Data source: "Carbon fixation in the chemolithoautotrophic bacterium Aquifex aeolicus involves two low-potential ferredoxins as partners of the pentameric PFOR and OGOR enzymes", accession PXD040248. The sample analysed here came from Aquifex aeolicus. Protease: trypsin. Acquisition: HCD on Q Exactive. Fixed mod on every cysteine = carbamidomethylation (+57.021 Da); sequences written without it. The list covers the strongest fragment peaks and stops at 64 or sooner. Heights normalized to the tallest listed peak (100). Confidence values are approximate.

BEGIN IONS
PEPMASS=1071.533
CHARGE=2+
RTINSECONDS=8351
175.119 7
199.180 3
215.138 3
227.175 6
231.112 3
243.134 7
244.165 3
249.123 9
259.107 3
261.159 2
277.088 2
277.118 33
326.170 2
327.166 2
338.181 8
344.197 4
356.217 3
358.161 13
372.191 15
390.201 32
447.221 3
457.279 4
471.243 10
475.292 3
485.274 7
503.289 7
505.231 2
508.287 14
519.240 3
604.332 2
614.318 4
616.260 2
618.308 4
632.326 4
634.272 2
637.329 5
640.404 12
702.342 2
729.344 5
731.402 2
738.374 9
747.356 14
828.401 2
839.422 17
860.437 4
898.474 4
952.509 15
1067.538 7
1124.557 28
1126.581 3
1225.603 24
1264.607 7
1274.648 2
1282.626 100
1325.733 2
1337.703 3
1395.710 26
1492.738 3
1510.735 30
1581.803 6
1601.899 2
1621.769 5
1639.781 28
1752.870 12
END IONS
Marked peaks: 175.119 [y1], 199.180 [internal LL-CO], 215.138 [internal IT], 227.175 [internal LL], 243.134 [internal LE], 249.123 [a2], 259.107 [b2-H2O], 261.159 [internal FL], 277.118 [b2], 338.181 [y2], 356.217 [internal LLE], 358.161 [internal LED], 372.191 [b3-H2O], 390.201 [b3], 471.243 [internal LLED], 475.292 [a4], 485.274 [b4-H2O], 503.289 [b4], 508.287 [y4], 604.332 [a5], 614.318 [b5-H2O], 632.326 [b5], 637.329 [y5], 729.344 [b6-H2O], 738.374 [y6], 747.356 [b6], 839.422 [y7], 860.437 [b7], 952.509 [y8], 1067.538 [y9], 1124.557 [y10], 1225.603 [y11], 1264.607 [y12-H2O], 1282.626 [y12], 1395.710 [y13], 1492.738 [y14-H2O], 1510.735 [y14], 1621.769 [y15-H2O], 1639.781 [y15], 1752.870 [y16]
Putative peptide: EFLLEDIGTGDITTEGIYR
Match confidence: confident, 99%
Modified residues: none | Calculated monoisotopic mass: 2141.0528 Da | Share of listed intensity explained: 87% | Bond coverage: 16 of 18 | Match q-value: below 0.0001 | Taxon: Aquifex aeolicus